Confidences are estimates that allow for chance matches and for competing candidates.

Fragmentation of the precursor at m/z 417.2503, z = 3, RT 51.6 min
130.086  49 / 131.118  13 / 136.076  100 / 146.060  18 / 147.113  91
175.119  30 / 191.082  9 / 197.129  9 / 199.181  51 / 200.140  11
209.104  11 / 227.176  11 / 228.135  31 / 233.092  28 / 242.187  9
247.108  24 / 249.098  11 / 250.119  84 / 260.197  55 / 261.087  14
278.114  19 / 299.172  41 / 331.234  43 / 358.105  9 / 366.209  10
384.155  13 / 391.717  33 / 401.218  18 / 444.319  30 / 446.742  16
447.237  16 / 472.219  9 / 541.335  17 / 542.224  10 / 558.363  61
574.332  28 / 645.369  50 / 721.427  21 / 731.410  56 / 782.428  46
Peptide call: LLLQHATQAVR, 0.99
Mods: none
Calculated mass: 1248.7303 Da
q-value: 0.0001
Fragment ions: y1 175.119, a2 199.181, b2 227.176, internal QAV 299.172, y7++ 391.717, y8-H2O++ 446.742, y8-NH3++ 447.237, y5 574.332, y6 645.369, y7 782.428

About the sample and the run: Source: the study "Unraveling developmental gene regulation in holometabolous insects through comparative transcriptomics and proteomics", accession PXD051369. The sample analysed here came from Bombyx mori. Sample details: material: whole animal; time: egg, freshly laid (white); stage: egg. The digesting enzyme was trypsin. The measurements used Orbitrap Exploris 480 as the mass spectrometer and HCD for fragmentation.